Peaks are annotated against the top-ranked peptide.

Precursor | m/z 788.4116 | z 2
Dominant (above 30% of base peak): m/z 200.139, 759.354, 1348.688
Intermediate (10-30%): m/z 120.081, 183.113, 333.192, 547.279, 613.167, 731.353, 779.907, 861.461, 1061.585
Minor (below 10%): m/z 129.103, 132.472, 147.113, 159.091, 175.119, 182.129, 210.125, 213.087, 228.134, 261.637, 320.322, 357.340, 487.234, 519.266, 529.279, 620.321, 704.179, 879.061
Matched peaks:
147.113	y1
333.192	y2
519.266	y3
620.321	y4
861.461	y6
1061.585	y8
1348.688	y11
228.134	b2
129.103	y1-H2O
731.353	y5-NH3
210.125	b2-H2O
200.139	a2
529.279	int IQTW
159.091	imm(W)
Assignment: QVASESLIQTWWK
Reliability: very high
Other candidates: -
PTMs: none
Chemical formula: C73H110N18O21
Calculated monoisotopic mass: 1574.8093 Da
Mass error: -0.4 ppm
Matched intensity: 49%
Bonds covered: 7 of 12
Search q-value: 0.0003
Protein: UPF0505 protein C16orf62 isoform X1 (LOC113506992, A0A7E5WZI7)
Residues: 464-476
Species: Trichoplusia ni
Precursor neutral mass: 1574.809 Da
Order not fixed by the main ion series: Q1-V2, A3-E5, S6-L7, I8-Q9

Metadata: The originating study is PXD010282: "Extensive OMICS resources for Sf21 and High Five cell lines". Species listed for the study: Spodoptera frugiperda and Trichoplusia ni. Proteogenomic resource study building genome assemblies and gene predictions for the insect cell lines Sf21 (Spodoptera frugiperda) and High Five (Trichoplusia ni). Deep proteomes of each cell line were acquired to validate predicted genes; there is no experimental treatment. Recorded for this sample: strain: High Five; material: cells; extract: tryptic peptides, high pH reversed-phase prefractionated; method: MaxQuant Andromeda peak list, HCD FTMS. Protease used: trypsin. The software merged each recognised isotope cluster into one peak at charge 1.